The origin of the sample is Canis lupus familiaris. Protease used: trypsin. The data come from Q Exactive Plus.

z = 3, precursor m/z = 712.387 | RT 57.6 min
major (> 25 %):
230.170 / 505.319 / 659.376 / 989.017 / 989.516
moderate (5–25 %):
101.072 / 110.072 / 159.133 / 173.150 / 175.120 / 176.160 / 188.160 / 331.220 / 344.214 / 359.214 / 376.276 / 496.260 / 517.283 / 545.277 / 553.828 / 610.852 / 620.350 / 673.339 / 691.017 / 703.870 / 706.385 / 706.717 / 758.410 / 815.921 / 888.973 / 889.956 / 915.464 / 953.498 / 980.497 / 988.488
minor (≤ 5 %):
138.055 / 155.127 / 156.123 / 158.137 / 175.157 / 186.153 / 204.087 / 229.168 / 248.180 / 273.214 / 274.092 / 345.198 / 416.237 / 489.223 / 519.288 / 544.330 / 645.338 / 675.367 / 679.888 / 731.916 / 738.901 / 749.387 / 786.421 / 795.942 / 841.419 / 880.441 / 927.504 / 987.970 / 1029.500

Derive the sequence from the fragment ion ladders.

For precursor m/z 712.387 and charge 3+: neutral mass 2134.139 Da.

The y ladder begins at 19.018 (water plus a proton) and is read from the C-terminus:
y1 376.276: +357.258 = K(+229.16)
y2 505.319: +129.043 = E
y3 620.350: +115.031 = D
y4 749.387: +129.037 = E
Subtracting the last y ion from MH+: 1385.76 = unidentified residues

b-ion series, N-terminus onward, starting at 1.007 (a proton):
b1 359.214: +358.207 = E with the terminal +229.16
b2 416.237: +57.023 = G
b3 545.277: +129.040 = E
b4 673.339: +128.062 = Q
b5 786.421: +113.082 = L/I
b6 915.464: +129.043 = E
b7 1029.500: +114.036 = N

Between the cleavages of b 1029.500 and y 749.387, by the precursor mass: 357.27 = K(+229.16)

The matching sequence is [TMT6plex]-EGEQIENK[TMT6plex]EDEK[TMT6plex], which has a calculated mass of 2134.136 Da. The masses do not tell L from I, so that choice is not read from the ladders.

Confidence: 0.99
Annotated peaks:
101.072 → immonium Q
230.170 → cleaved tag
331.220 → a1
359.214 → b1
376.276 → y1
416.237 → b2
505.319 → y2
517.283 → a3
545.277 → b3
553.828 → y5^2
610.852 → y6^2
620.350 → y3
645.338 → a4
673.339 → b4
675.367 → y7^2
706.385 → p-H2O^3
706.717 → p-NH3^3
731.916 → y8^2
749.387 → y4
758.410 → b9^2
786.421 → b5
795.942 → y9^2
815.921 → b10^2
880.441 → b11^2
888.973 → y11^2
915.464 → b6
1029.500 → b7